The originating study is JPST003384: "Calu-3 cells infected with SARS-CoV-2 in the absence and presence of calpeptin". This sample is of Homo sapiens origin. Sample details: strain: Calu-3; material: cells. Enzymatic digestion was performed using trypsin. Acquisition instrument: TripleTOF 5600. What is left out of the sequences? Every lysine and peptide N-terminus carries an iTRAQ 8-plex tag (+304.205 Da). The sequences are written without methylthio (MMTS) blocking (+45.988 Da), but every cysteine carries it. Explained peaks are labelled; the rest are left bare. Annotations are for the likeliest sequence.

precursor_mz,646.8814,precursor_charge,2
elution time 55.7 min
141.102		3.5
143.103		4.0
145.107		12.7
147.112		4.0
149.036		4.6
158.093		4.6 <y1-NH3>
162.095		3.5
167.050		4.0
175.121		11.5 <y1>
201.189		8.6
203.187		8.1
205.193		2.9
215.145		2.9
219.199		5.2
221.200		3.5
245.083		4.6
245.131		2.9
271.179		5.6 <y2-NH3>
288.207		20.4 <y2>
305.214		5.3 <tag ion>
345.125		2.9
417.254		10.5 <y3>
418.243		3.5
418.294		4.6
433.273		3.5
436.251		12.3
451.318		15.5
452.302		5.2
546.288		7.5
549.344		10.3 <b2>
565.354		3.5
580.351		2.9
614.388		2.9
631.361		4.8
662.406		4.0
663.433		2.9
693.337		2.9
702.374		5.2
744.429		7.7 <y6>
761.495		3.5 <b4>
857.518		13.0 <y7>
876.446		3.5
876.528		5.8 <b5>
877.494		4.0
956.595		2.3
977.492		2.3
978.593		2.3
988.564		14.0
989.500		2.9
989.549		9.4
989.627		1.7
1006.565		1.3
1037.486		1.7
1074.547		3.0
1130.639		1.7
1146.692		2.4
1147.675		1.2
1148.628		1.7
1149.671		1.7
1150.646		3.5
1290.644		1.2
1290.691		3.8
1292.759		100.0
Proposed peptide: MLLVDELR 99%
PTMs: only the fixed ones
Elemental formula: C50[13C]7H101N14[15N]O16S
Precursor error: +0.5 ppm
Matched intensity: 23%
Bond coverage: 6 of 7
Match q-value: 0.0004
Protein: ADP-ribosylation factor 4 (ARF4, P18085)
Neutral mass: 1291.748 Da
Stretches of unproven order: L3-V4